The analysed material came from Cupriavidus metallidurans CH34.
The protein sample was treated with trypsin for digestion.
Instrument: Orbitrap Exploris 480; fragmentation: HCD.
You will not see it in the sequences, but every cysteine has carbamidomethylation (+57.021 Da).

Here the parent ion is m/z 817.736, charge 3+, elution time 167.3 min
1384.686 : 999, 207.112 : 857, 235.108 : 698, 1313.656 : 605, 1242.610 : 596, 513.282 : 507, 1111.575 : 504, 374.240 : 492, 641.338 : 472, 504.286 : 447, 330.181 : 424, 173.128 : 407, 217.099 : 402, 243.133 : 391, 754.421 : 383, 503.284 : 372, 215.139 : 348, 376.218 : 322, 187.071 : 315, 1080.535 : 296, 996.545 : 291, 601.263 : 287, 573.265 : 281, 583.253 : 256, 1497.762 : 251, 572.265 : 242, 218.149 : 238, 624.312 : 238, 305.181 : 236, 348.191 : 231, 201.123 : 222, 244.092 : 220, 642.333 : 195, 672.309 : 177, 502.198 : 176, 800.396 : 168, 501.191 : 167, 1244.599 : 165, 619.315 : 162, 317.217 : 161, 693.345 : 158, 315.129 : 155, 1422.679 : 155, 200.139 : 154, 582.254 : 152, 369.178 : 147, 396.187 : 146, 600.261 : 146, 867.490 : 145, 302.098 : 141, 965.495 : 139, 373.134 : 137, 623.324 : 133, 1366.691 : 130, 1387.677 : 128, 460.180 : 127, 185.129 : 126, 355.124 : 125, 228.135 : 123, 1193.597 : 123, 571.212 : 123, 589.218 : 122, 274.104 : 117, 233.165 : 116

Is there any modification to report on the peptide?
Nope.

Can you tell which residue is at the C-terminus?
The residue is lysine (K).

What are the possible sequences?
FSLEGGESFIAAMDELIQHAGTK
Match probability: 99%

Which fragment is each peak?
y13	1384.686
a2	207.112
b2	235.108
y12	1313.656
y11	1242.610
y5	513.282
y10	1111.575
y6	641.338
b3-H2O	330.181
int(SL-CO)	173.128
b2-H2O	217.099
int(LE)	243.133
y7	754.421
int(LE-CO)	215.139
y4	376.218
int(EG)	187.071
y9	996.545
b6-H2O	573.265
y14	1497.762
y6-NH3	624.312
y3	305.181
b3	348.191
int(SL)	201.123
int(EGG)	244.092
y8	867.490
int(EGGE)	373.134
y6-H2O	623.324
y13-H2O	1366.691
int(IA)	185.129
int(GES)	274.104

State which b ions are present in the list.
b2 and b3.

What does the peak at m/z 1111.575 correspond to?
At m/z 1111.575: y10, corresponding to the last 10 residues (DELIQHAGTK), charge 1+.

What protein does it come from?
2-oxoglutarate dehydrogenase E1 component (sucA, Q1LLP7), residues 231 to 253.

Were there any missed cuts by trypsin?
None.